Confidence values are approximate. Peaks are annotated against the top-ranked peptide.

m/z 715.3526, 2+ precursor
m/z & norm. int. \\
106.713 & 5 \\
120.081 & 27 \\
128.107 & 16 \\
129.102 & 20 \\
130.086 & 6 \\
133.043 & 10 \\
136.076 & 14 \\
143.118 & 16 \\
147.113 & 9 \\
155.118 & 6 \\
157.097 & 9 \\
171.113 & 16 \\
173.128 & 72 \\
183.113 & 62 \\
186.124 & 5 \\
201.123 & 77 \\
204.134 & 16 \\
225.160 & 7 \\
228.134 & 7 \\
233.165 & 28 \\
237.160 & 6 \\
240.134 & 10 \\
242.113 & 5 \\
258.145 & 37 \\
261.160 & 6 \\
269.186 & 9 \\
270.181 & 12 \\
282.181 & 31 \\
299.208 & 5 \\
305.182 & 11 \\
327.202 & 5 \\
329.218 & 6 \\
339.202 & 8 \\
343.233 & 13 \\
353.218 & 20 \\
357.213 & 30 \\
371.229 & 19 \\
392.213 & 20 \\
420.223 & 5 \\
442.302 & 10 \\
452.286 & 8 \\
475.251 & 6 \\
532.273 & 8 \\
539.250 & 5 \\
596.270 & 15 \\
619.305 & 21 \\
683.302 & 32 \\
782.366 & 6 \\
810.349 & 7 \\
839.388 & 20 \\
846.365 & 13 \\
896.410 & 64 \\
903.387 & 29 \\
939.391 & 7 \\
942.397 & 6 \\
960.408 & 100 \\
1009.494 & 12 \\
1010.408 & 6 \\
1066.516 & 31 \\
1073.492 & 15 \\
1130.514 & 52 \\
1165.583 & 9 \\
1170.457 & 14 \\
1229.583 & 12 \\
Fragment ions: y1 +K at 147.113, y2 +G at 204.134, y3 +T at 305.182, y4 +S at 392.213, y5 +M[+15.9949] at 539.250, y6 +G at 596.270, y7 +S at 683.302, y8 +Y at 846.365, y9 +G at 903.387, y10 +G at 960.408, y11 +L at 1073.492, y12 +G at 1130.514, y13 +V at 1229.583, b2 +VT at 201.123, b4 +VG at 357.213, y1-H2O at 129.102, y1-NH3 at 130.086, y2-H2O at 186.124, y5-CH4SO at 475.251, y6-CH4SO at 532.273, y7-CH4SO at 619.305, y8-CH4SO at 782.366, y9-CH4SO at 839.388, y10-CH4SO at 896.410, y10-H2O at 942.397, y11-CH4SO at 1009.494, y12-CH4SO at 1066.516, y13-CH4SO at 1165.583, b2-H2O at 183.113, b3-H2O at 282.181, b4-H2O at 339.202, b5-H2O at 452.286, a2 at 173.128, a4 at 329.218, int(GL-CO) at 143.118, int(VG) at 157.097, int(GL) at 171.113, int(GLG) at 228.134, int(TVG-H2O) at 240.134, int(TVG) at 258.145, int(VGL) at 270.181, int(VGLG) at 327.202, int(TVGL) at 371.229, Imm-Y at 136.076
Leading candidate: VTVGLGGYSGM[+15.9949]STGK
Est. probability: 99%
Competing matches: none
PTMs: oxidation on M11 | Elemental formula: C60H100N16O22S | Calculated mass: 1428.6919 Da | Precursor mass error: -0.9 ppm | Intensity explained: 82% | Bond coverage: 13 of 14 | Protein match: CBM-cenC domain-containing protein (Cthe_3096, A3DK12) | Protein's organism: Acetivibrio thermocellus | Observed mass: 1428.691 Da | Residues the ladder does not order: V1-T2

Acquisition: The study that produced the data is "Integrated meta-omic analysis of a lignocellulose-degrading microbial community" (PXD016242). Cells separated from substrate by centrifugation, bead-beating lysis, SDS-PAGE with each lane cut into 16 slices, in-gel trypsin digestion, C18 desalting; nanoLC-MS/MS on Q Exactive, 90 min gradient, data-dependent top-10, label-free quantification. Experimental condition: organism: SEM1b microbial consortium (Ruminiclostridium thermocellum, Coprothermobacter proteolyticus, Methanothermobacter thermautotrophicus and others); material: cells from culture; medium: spruce cellulose medium; time: 13 h. Digestion was done with trypsin. Fragment spectra were generated by HCD and measured on Q Exactive.